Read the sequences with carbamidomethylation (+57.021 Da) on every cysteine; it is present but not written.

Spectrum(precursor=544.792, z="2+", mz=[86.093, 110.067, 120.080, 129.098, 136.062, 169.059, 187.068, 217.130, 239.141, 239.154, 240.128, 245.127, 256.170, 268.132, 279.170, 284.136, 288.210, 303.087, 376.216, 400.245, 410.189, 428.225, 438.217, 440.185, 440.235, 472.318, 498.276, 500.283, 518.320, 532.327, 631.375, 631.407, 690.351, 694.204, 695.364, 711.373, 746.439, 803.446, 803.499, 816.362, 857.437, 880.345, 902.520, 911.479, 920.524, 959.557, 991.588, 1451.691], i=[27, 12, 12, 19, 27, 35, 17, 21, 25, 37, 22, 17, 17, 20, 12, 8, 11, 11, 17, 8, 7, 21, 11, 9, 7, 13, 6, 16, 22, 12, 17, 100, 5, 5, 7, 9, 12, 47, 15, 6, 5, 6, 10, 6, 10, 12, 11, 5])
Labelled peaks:
imm(F): 120.080
b2-H2O: 169.059
b2: 187.068
b3-H2O: 268.132
y2: 279.170
y3: 376.216
int. GDVR: 428.225
b5-H2O: 440.185
y4: 532.327
y7: 803.446
y8: 902.520
Putative IDs: {"EGVGDVRPFL": 0.99}
Modified residues: none | Monoisotopic mass: 1087.5662 Da | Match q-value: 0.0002 | Measured neutral mass: 1087.569 Da

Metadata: Taxon: Klebsiella pneumoniae. Experimental condition: extract: phosphopeptide enrichment. Digest: trypsin. The instrument used was TripleTOF 5600.